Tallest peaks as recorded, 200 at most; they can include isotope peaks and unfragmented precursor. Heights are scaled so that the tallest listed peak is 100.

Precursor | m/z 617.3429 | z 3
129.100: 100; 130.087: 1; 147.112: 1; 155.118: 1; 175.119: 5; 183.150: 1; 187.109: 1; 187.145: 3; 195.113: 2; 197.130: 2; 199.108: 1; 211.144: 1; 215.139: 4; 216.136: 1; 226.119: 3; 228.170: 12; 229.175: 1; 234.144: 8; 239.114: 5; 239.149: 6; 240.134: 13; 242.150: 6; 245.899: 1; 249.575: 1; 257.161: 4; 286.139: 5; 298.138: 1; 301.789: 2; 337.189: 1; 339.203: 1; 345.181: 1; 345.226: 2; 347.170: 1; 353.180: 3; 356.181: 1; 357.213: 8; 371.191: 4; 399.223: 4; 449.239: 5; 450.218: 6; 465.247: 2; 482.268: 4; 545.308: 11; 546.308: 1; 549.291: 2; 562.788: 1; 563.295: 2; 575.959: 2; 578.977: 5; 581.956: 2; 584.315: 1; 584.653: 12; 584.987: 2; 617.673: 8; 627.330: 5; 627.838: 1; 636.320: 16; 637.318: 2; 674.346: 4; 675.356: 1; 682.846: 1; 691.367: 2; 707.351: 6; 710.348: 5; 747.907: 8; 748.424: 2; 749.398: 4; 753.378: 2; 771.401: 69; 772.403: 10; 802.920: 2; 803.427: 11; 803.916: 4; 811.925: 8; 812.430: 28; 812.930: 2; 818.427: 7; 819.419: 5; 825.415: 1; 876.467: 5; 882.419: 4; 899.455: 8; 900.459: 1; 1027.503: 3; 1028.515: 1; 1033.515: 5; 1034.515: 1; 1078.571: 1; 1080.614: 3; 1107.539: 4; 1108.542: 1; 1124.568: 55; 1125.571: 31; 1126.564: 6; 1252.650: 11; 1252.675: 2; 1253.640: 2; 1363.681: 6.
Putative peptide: VKELQKPQQPEAEVAR [99%]
Mods: none
Calculated monoisotopic mass: 1849.0058 Da
Error: +0.6 ppm
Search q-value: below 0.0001
Assigned peaks: 771.401 = y7, 1124.568 = y10, 1125.571 = y10 M+1, 228.170 = b2, 545.308 = y5, 772.403 = y7 M+1, 811.925 = y14(2+), 357.213 = b3, 899.455 = y8, 1363.681 = y12-17, 1126.564 = y10 M+2, 175.119 = y1, 882.419 = y8-17, 482.268 = int QKPQ, 1107.539 = y10-17, 371.191 = int ELQ, 674.346 = y6, 353.180 = int ELQ-18, 1027.503 = y9, 345.226 = y3, 753.378 = y7-18, 1252.675 = y11, 562.788 = y10(2+), 339.203 = b3-18, 1108.542 = y10-17 M+1, 584.315 = y15(3+), 211.144 = b2-17, 298.138 = int PEA, 546.308 = y5 M+1, 1028.515 = y9 M+1, 675.356 = y6 M+1, 229.175 = b2 M+1, 900.459 = y8 M+1

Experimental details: Sampled organism(s): Sordaria macrospora. Recorded for this sample: strain: R19027 (wild type); genotype: wild type; genome: PRJNA391581; material: mycelium; time: 7 days; medium: BMM liquid medium; method: trypsin digestion, pH 8. Proteins were subjected to digestion with trypsin.